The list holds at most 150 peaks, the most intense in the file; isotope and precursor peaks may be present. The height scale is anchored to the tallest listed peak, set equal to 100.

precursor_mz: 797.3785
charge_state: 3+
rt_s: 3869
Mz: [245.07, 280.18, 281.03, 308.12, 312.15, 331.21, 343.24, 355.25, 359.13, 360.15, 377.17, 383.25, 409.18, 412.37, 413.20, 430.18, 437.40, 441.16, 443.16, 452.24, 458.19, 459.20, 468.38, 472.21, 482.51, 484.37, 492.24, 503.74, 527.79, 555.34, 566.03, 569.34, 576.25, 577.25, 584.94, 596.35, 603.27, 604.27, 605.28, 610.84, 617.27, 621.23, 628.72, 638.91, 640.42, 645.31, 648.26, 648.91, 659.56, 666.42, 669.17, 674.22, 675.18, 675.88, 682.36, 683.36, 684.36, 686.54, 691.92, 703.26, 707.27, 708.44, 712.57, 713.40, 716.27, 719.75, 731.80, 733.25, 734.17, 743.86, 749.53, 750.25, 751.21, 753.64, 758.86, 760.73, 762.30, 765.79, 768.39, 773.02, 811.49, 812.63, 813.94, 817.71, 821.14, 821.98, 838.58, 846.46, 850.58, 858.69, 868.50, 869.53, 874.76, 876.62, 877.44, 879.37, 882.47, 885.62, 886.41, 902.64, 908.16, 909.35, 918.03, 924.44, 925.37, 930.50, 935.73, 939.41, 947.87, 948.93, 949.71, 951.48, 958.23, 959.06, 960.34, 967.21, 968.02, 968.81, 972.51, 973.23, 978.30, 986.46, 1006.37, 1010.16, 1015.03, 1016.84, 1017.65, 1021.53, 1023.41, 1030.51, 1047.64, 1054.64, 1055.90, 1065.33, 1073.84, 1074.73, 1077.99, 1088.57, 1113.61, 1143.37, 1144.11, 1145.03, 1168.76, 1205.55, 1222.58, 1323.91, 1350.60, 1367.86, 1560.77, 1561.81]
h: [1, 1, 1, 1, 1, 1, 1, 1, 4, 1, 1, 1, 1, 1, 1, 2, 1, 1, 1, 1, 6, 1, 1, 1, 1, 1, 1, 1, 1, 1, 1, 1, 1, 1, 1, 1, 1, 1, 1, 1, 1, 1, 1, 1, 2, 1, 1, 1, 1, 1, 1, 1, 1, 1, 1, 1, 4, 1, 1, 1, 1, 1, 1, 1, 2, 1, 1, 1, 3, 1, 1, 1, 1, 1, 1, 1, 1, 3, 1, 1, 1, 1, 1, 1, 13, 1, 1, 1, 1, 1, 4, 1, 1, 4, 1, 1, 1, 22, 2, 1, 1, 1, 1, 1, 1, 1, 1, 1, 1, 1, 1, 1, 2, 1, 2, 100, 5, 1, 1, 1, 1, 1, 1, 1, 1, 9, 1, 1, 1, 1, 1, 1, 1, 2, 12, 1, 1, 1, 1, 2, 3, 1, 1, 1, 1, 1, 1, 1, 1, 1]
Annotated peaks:
967.21: y17²⁺
885.62: y16²⁺
821.14: y15²⁺
1073.84: y19²⁺
1016.84: y18²⁺
458.19: b4
684.36: y13²⁺
876.62: y16-H2O²⁺
359.13: b3
868.50: y8
734.17: y14²⁺
430.18: a4
869.53: y8 13C
459.20: b4 13C
360.15: b3 13C
Peptide: DENVYEC[Propionamide]VAQNSVGEITIHAK [0.85]
Modified residues: propionamide on C7 | Chemical formula: C101H160N28O37S | Monoisotopic mass: 2389.1220 Da | Error: -3.5 ppm | Share of listed intensity explained: 67% | Bond coverage: 8 of 20 | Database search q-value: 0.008 | Species: Mus musculus | Order not shown by the fragments: D1-E2, A9-V13, G14-K21

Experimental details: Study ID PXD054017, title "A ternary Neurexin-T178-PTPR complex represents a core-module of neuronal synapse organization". The study covers Mus musculus and Rattus norvegicus. Digestion: trypsin. The spectra were recorded with CID fragmentation. MS2 resolution: low (0.5 m/z tolerance).